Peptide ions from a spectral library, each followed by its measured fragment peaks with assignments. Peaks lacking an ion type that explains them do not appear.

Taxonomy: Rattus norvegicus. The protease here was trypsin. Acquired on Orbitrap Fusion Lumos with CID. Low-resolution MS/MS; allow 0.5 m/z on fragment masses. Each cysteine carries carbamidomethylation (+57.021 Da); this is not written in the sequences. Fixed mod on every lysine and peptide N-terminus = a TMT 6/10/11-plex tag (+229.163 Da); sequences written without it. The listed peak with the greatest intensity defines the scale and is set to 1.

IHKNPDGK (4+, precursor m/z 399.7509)
peak(314.2, 0.240) "y4-H2O++"
peak(318.1, 0.838) "b4+++"
peak(323.2, 0.517) "y4++"
peak(350.3, 0.107) "b5+++"
peak(376.3, 0.049) "y1"
peak(377.2, 0.010) "y1 M+1"
peak(388.6, 1.000) "b6+++"
peak(395.2, 0.099) "parent-H2O++++"
peak(419.4, 0.145) "b3++"
peak(433.2, 0.317) "y2"
peak(434.2, 0.049) "y2 M+1"
peak(476.5, 0.965) "b4++"
peak(480.3, 0.056) "b2"
peak(481.2, 0.011) "b2 M+1"
peak(530.3, 0.020) "y3-H2O"
peak(548.3, 0.075) "y3"
peak(549.3, 0.021) "y3 M+1"
peak(627.3, 0.082) "y7++ or y4-H2O"
peak(645.4, 0.075) "y4"
peak(646.3, 0.025) "y4 M+1"
Estimated confidence: confident, 99%